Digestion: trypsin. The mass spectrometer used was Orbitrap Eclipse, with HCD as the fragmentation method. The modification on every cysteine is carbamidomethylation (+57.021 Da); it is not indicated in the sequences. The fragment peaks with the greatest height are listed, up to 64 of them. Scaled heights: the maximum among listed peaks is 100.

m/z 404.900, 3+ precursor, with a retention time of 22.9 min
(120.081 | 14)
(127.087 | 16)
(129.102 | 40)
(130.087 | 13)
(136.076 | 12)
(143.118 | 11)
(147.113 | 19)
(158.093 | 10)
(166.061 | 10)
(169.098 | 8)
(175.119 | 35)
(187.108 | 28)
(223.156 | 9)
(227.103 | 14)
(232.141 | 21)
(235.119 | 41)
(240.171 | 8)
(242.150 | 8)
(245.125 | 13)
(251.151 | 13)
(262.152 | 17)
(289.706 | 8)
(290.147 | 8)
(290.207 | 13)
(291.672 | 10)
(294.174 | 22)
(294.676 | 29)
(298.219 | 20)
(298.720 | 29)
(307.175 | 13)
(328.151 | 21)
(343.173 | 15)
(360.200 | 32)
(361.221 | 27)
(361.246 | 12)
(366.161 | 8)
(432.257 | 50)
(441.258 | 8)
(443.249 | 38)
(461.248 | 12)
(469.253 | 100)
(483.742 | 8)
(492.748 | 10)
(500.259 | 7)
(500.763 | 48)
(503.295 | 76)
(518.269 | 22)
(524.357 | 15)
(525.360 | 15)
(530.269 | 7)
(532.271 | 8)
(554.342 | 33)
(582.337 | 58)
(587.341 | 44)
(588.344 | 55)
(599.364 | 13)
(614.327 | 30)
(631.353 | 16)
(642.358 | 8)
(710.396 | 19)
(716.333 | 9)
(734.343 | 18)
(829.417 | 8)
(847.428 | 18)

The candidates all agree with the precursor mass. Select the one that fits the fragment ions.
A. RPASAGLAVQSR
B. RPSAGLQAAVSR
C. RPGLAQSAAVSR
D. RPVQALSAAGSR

The answer is B. b and y ions matched: 2 for A, 10 for B, 6 for C and 3 for D.

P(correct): 99%
Fragment ions: 175.119 y1; 262.152 y2; 361.221 y3; 432.257 y4; 503.295 y5; 631.353 y6; 469.253 b5; 582.337 b6; 291.672 b6²⁺; 710.396 b7; 158.093 y1-NH3; 245.125 y2-NH3; 614.327 y6-NH3; 307.175 y6-H2O²⁺; 441.258 a5; 554.342 a6; 242.150 internal-AGL
Looks chimeric with: MPHLSEGTQGR [z=3] - 232.141 y2; 360.200 y3; 366.161 b3; 461.248 y4; 518.269 y5; 734.343 y7; 847.428 y8